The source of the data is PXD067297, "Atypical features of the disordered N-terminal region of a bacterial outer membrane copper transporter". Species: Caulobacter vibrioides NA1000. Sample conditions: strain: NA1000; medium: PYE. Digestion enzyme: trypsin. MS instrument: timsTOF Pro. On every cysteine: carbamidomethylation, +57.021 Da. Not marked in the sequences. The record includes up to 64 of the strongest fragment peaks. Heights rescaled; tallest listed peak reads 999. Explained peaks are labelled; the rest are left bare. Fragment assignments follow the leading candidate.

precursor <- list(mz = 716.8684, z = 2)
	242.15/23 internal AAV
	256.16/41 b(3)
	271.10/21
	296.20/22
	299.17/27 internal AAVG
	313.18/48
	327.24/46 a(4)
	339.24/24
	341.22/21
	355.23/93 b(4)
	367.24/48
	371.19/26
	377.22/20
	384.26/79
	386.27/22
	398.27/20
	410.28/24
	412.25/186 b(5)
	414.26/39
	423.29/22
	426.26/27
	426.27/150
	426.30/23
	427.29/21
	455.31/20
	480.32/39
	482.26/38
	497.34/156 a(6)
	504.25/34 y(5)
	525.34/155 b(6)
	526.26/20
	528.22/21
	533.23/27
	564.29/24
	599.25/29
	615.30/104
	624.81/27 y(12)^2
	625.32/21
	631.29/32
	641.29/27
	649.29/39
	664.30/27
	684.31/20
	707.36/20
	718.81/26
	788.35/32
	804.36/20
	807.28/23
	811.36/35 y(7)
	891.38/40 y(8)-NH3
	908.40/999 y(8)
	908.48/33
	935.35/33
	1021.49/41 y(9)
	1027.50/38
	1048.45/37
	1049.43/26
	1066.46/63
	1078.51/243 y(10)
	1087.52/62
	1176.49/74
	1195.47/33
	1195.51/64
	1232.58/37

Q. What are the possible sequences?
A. LAAVGIPCFGGSQR, probability 0.99

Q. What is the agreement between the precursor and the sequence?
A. Theoretical m/z 716.8719; mass error -4.9 ppm.